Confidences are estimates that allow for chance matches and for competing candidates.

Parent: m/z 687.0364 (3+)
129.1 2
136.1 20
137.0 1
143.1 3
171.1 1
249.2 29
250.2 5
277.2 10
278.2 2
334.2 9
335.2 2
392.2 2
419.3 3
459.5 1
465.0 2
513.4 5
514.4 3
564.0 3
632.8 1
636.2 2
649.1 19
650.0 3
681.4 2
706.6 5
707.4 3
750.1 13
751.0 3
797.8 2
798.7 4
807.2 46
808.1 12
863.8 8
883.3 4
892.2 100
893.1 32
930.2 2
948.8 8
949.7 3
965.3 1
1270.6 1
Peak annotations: y5 at 513.4, y11^2 at 564.0, y13^2 +GL at 649.1, y14^2 +D at 706.6, y15^2 +S at 750.1, y16^2 +N at 807.2, y17^2 +I at 863.8, y18^2 +G at 892.2, y19^2 +L at 948.8, b2 +YL at 277.2, b3 +G at 334.2, a2 at 249.2, a4 at 419.3, p-H2O^3 at 681.4, imm Y at 136.1
Possible peptides: {"YLGINSDGLVVGRSDAIGPR": "99%"}
PTMs: none
Monoisotopic mass: 2058.0858 Da
Error: +0.8 ppm
Bond coverage: 9 of 19
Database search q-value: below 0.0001
Species: Mus musculus
Order not shown by the fragments: G8-L9, V10-D15, A16-R20

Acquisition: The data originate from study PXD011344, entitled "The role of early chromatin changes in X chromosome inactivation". The biological source of the sample is Mus musculus. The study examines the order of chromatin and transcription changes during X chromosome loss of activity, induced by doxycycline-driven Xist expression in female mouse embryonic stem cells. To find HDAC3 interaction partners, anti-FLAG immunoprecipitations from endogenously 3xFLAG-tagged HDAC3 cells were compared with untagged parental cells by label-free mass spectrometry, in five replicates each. Sample details: strain: TX1072 female embryonic stem cell line or derived clone; material: embryonic stem cell nuclear extract; extract: anti-FLAG immunoprecipitation, on-bead digest. Enzyme used for proteolysis: trypsin. Mass spectrometer Orbitrap Fusion, fragmentation HCD. MS2 resolution: low (0.5 m/z tolerance).